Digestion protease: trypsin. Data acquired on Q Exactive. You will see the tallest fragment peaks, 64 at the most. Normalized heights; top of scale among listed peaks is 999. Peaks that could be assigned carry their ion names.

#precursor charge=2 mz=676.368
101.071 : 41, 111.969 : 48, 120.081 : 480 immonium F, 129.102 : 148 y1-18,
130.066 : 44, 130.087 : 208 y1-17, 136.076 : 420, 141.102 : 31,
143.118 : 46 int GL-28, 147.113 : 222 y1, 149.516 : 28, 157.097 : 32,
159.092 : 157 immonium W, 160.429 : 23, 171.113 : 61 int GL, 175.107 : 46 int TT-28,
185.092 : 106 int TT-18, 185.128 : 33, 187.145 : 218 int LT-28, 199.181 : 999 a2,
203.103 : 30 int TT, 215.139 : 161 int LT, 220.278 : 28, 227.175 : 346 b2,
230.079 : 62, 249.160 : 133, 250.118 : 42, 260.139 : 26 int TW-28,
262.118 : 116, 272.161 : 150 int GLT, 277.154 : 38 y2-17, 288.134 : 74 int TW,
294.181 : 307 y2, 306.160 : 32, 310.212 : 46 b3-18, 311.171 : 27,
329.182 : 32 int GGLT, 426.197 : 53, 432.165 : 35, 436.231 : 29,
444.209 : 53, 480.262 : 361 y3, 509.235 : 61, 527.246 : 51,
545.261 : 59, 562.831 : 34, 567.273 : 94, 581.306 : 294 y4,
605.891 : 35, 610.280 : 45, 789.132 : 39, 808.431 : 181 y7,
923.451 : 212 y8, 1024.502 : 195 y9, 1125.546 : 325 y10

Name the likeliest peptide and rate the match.
ILTTDGGLTWFK
Posterior probability: 99%
Could also be: none

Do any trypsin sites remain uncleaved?
The peptide contains none.

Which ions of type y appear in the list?
y1, y2, y3, y4, y7, y8, y9 and y10.

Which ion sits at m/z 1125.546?
Ion y10 is the peak at m/z 1125.546: the last 10 residues (TTDGGLTWFK), charge 1+.

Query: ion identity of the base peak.
At m/z 199.181: a2, corresponding to the first 2 residues (IL), charge 1+, minus CO.